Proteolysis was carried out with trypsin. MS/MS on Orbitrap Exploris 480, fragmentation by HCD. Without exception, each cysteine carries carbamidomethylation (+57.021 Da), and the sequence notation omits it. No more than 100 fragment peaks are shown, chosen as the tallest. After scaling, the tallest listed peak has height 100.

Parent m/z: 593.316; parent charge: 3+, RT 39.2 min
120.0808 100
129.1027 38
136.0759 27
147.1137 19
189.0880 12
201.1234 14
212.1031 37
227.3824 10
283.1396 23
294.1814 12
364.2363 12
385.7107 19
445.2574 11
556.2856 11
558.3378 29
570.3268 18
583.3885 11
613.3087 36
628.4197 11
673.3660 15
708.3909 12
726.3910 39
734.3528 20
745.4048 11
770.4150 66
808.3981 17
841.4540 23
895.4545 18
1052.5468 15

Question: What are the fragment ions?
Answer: 120.0808 = imm F; 212.1031 = internal PN; 283.1396 = internal PNA; 385.7107 = y7^2; 445.2574 = y4; 556.2856 = b5; 558.3378 = y5; 613.3087 = b6; 673.3660 = y6; 708.3909 = b7-H2O; 726.3910 = b7; 770.4150 = y7; 841.4540 = y8; 1052.5468 = y10

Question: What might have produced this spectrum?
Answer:
#1 HSFAIGLPNAPDLQAAR, probability 99%

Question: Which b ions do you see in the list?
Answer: b5, b6 and b7.

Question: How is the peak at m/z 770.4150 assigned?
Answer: The peak at m/z 770.4150 belongs to y7, i.e. the last 7 residues (PDLQAAR), charge 1+.

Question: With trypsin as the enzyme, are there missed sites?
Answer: None.